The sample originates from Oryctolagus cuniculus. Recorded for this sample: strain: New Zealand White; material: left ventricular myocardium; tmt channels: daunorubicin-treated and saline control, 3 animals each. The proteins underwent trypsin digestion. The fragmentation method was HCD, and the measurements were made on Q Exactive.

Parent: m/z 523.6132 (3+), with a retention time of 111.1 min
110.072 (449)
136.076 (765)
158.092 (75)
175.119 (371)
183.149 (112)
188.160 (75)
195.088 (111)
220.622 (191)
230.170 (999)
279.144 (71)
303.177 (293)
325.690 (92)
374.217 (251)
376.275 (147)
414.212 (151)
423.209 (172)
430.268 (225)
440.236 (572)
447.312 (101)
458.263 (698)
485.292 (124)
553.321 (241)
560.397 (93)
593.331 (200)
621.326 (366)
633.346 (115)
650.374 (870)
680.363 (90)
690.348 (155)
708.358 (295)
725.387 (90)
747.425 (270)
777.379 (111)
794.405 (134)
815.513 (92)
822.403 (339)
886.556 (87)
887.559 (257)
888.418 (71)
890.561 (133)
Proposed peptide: (tmt)-PMYSNPPIHGAR, probability 99%
Modified residues: a TMT 6/10/11-plex tag on the N-terminus
Precursor error: +2.9 ppm
Matched intensity: 83%
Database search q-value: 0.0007
Measured neutral mass: 1567.818 Da
Order taken from the database: P1-M2, G10-A11
Fragment assignments: 175.119 y1 | 303.177 y3 | 440.236 y4 | 220.622 y4 2+ | 553.321 y5 | 650.374 y6 | 325.690 y6 2+ | 747.425 y7 | 374.217 y7 2+ | 458.263 b2 | 621.326 b3 | 708.358 b4 | 822.403 b5 | 158.092 y1-NH3 | 423.209 y4-NH3 | 633.346 y6-NH3 | 690.348 b4-H2O | 430.268 a2 | 593.331 a3 | 680.363 a4 | 794.405 a5 | 195.088 int. HG | 110.072 imm H | 136.076 imm Y | 230.170 tag ion